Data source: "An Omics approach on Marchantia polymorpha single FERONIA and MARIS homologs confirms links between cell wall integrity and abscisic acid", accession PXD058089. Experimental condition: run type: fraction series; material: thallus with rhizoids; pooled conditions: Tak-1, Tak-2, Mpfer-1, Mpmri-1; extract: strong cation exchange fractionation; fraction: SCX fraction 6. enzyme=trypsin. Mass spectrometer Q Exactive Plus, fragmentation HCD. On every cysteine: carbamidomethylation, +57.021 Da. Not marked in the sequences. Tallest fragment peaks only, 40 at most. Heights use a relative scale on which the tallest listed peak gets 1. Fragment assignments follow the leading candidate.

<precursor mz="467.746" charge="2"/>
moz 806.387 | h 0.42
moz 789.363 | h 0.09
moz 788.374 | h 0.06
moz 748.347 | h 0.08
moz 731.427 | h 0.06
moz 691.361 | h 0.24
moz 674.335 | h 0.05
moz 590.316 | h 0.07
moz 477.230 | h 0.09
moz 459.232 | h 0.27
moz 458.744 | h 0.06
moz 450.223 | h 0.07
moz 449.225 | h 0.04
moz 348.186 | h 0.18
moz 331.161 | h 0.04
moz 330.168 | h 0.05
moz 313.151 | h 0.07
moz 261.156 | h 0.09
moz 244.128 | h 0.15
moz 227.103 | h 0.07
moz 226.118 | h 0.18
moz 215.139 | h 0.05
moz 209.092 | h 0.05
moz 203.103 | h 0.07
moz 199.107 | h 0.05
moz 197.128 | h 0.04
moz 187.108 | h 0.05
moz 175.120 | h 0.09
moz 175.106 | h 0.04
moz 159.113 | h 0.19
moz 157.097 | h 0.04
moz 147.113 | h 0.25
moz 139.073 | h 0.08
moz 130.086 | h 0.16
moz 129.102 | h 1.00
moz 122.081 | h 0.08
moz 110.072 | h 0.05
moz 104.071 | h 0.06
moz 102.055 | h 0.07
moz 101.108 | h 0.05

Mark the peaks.
147.113 y1, 261.156 y2, 348.186 y3, 477.230 y4, 590.316 y5, 691.361 y6, 806.387 y7, 244.128 b2, 674.335 b6, 788.374 b7, 129.102 y1-H2O, 130.086 y1-NH3, 331.161 y3-NH3, 789.363 y7-NH3, 226.118 b2-H2O, 227.103 b2-NH3, 101.108 a1, 458.744 parent-H2O(2+), 459.232 parent-NH3(2+), 197.128 internal TL-H2O, 215.139 internal TL, 330.168 internal DTL, 102.055 imm E

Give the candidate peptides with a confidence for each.
KDTLESNK 99%

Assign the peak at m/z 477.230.
At m/z 477.230 the ion is y4, which denotes the last 4 residues (ESNK), charge 1+.

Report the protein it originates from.
Tyrosinase copper-binding domain-containing protein (AXG93_4027s1110, A0A176W5U5), residues 709 to 716 (not unique: other genes encoding it, 3).

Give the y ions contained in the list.
y1, y2, y3, y4, y5, y6 and y7.

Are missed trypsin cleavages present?
The peptide has 1, after K1.